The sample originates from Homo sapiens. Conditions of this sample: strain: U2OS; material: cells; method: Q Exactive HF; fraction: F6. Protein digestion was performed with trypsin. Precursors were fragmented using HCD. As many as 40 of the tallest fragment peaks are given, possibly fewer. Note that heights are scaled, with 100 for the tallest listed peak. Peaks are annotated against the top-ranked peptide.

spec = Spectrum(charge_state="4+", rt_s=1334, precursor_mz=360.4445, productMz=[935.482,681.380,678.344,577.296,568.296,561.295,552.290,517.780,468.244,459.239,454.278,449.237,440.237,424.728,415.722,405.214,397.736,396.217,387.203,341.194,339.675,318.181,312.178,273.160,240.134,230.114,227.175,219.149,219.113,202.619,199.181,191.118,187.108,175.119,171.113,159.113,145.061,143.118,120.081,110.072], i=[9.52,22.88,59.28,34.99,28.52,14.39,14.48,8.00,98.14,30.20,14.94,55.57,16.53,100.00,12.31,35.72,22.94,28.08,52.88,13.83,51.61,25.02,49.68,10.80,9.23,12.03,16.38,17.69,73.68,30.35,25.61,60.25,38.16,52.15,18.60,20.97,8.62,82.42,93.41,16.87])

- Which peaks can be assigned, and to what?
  {"110.07": "imm(H)", "120.08": "imm(F)", "143.12": "GL-CO internal", "145.06": "SG internal", "159.11": "VS-CO internal", "171.11": "GL internal", "175.12": "y_1", "187.11": "VS internal", "191.12": "a_2", "219.11": "b_2", "230.11": "TQ internal", "312.18": "y_2", "318.18": "b_3", "339.68": "y_5^2", "387.20": "b_4-H2O", "396.22": "y_6^2", "405.21": "b_4", "415.72": "y_7-H2O^2", "424.73": "y_7^2", "449.24": "y_3", "459.24": "y_8-H2O^2", "468.24": "y_8^2", "517.78": "y_9^2", "552.29": "y_10-H2O^2", "561.30": "y_10^2", "577.30": "y_4", "678.34": "y_5", "935.48": "y_8"}

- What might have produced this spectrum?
  AFVSVSGLTQHHR (0.99)

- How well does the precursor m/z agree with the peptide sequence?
  Calculated m/z 360.4442 implies an error of +0.8 ppm.

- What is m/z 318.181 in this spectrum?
  m/z 318.181 is assigned as b_3, that is, the first 3 residues (AFV), charge 1+.

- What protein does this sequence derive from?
  Zinc finger protein 850 (ZNF850, A8MQ14), residues 653 to 665.